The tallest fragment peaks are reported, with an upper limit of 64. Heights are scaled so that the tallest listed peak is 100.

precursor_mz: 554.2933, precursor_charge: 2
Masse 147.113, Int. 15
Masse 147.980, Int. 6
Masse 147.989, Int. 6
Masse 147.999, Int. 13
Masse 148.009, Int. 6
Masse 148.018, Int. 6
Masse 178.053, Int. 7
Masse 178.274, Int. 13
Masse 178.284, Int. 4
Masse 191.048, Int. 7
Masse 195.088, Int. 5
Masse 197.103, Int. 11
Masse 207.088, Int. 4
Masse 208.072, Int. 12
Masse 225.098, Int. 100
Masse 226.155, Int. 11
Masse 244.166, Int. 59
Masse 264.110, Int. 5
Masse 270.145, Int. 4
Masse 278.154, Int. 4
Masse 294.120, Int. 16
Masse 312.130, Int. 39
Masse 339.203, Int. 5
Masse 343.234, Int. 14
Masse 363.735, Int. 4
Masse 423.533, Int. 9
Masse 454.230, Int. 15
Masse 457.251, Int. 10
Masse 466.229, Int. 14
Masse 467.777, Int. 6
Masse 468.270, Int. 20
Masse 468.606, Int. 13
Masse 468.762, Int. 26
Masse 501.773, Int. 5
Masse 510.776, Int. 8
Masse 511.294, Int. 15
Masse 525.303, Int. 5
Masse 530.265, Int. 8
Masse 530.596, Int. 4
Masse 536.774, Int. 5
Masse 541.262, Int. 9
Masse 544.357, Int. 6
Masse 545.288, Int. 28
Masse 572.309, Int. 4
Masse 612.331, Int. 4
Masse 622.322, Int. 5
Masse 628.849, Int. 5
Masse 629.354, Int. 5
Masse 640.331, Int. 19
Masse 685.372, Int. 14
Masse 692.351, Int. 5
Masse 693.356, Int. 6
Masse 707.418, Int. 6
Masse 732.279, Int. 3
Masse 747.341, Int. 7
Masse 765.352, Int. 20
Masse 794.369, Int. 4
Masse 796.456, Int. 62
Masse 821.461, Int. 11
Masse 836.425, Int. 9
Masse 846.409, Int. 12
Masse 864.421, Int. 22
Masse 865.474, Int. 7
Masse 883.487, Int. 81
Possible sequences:
1. SHSPIQDVPK 0.99
Modifications: none
Error: +0.0 ppm
Backbone bonds with an ion: 6 of 9
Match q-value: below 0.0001
From protein: E3 ubiquitin-protein ligase TRAIP (TRAIP, Q9BWF2)
Protein's organism: Homo sapiens
Annotation:
* 147.113 = y1
* 197.103 = a2
* 207.088 = b2-H2O
* 225.098 = b2
* 226.155 = y2-H2O
* 244.166 = y2
* 294.120 = b3-H2O
* 312.130 = b3
* 339.203 = int PIQ
* 343.234 = y3
* 454.230 = int PIQD
* 501.773 = y9-H2O++
* 510.776 = y9++
* 545.288 = precursor-H2O++
* 747.341 = b7-H2O
* 765.352 = b7
* 796.456 = y7
* 836.425 = a8
* 846.409 = b8-H2O
* 864.421 = b8
* 865.474 = y8-H2O
* 883.487 = y8

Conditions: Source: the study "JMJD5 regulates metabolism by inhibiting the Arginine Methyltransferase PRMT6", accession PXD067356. Organisms in this study: Homo sapiens and Mus musculus. Sample conditions: genotype: JMJD5 wild type. Enzyme: trypsin. Peptides were fragmented with HCD and the spectra were recorded on Orbitrap Fusion Lumos.